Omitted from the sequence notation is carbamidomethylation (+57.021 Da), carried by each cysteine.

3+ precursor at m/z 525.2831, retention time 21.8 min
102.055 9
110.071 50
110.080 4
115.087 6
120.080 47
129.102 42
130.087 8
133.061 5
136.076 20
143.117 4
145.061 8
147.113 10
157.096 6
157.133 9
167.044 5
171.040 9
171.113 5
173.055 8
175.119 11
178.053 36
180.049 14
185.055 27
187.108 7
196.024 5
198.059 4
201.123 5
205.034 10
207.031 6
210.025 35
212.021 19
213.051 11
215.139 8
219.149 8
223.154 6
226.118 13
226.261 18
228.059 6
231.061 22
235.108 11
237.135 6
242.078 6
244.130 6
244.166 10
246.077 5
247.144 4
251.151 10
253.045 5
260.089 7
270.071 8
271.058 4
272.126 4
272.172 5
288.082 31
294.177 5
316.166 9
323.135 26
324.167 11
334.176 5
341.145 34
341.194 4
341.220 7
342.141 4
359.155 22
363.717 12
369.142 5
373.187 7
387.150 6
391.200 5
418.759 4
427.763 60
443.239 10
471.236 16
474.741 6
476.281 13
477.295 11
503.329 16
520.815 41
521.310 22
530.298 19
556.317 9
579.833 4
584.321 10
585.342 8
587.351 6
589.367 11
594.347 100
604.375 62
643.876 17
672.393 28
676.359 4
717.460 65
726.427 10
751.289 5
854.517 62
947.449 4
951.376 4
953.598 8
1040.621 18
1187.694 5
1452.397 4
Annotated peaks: 594.347 (y10^2), 717.460 (y6), 604.375 (y5), 854.517 (y7), 427.763 (y7^2), 110.071 (imm(H)), 120.080 (imm(F)), 129.102 (y1-H2O), 520.815 (y9^2), 288.082 (b3), 672.393 (y12^2), 359.155 (a4), 231.061 (b2), 1040.621 (y9), 643.876 (y11^2), 471.236 (int. FSVH), 503.329 (y4), 477.295 (y8^2), 324.167 (int. SVH), 235.108 (int. FS), 213.051 (b2-H2O), 147.113 (y1), 251.151 (int. HI), 316.166 (int. VFS-H2O), 953.598 (y8), 130.087 (y1-NH3), 173.055 (int. N[Deamidated]G), 585.342 (y10-H2O^2), 215.139 (int. IT), 270.071 (b3-H2O), 219.149 (int. VF-CO), 145.061 (int. N[Deamidated]G-CO), 260.089 (a3), 187.108 (int. SV), 223.154 (int. HI-CO), 237.135 (int. VH), 157.096 (int. GV), 387.150 (b4), 587.351 (y5-NH3), 334.176 (int. VFS), 1187.694 (y10), 201.123 (int. SL), 294.177 (y5-NH3^2), 369.142 (b4-H2O), 418.759 (y7-H2O^2), 271.058 (b3-NH3), 247.144 (int. VF)
Putative peptide: DN[Deamidated]GVFSVHITSLRK
Confidence: confident
Close rivals: nothing close
PTMs: deamidation on N2 | Explained intensity: 62% | Bonds covered: 10 of 13 | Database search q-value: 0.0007

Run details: Proteins were proteolysed with trypsin. Instrument = Orbitrap Exploris 480.